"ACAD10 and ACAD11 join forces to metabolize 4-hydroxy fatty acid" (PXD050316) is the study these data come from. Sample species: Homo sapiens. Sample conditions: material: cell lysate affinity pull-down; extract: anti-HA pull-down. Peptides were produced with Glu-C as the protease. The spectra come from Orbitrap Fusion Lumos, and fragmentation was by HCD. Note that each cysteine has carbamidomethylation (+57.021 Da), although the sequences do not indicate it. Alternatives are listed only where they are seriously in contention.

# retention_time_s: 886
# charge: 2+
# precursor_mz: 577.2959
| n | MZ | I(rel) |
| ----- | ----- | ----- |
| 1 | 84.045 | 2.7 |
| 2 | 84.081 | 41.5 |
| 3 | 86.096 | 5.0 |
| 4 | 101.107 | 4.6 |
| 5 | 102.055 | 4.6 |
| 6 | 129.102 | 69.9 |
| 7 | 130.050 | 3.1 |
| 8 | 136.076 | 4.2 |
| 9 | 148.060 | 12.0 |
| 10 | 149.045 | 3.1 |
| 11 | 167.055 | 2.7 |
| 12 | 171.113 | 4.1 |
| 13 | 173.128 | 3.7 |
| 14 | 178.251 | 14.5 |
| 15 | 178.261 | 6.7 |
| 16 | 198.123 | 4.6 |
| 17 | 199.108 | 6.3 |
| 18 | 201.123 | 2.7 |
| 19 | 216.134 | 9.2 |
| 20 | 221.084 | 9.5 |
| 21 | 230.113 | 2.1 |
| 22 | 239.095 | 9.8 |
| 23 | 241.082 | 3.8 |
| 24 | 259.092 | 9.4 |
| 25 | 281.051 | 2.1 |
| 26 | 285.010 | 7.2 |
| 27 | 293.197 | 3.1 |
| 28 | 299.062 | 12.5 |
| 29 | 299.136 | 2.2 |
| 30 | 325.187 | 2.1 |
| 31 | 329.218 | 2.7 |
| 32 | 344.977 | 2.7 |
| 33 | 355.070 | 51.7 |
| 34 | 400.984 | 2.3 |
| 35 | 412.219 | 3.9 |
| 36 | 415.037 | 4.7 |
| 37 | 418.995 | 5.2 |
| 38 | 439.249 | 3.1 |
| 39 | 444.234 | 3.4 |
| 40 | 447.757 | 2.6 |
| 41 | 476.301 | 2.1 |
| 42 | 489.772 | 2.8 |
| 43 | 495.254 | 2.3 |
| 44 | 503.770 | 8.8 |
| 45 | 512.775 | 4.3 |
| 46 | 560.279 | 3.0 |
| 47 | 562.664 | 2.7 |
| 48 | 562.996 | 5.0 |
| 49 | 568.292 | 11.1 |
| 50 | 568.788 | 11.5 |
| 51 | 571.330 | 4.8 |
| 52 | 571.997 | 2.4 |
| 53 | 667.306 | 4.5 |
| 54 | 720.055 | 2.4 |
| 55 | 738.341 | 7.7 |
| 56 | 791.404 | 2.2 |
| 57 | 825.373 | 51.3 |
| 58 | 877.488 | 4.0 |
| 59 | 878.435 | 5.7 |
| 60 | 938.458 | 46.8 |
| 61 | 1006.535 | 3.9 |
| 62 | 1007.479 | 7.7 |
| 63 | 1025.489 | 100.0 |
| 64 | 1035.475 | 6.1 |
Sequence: KSISARYAEE (prob. 99%)
Modifications: none
Theoretical neutral mass: 1152.5775 Da
Share of listed intensity explained: 58%
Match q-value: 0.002
Protein: Myosin-10 (MYH10, P35580)
Protein positions: 1461-1470
Identified fragments:
84.045  Imm-E-H2O
84.081  Imm-K-NH3
86.096  Imm-L/I
101.107  a1
102.055  Imm-E
130.050  y1-H2O
136.076  Imm-Y
148.060  y1
173.128  int SI-CO
198.123  b2-H2O
199.108  b2-NH3
201.123  int SI
216.134  b2
259.092  y2-H2O
329.218  b3
439.249  b8^2
495.254  b9-NH3^2
503.770  b9^2
568.292  prec-H2O^2
568.788  prec-NH3^2
667.306  y5
738.341  y6
825.373  y7
877.488  b8
938.458  y8
1006.535  b9
1007.479  y9-H2O
1025.489  y9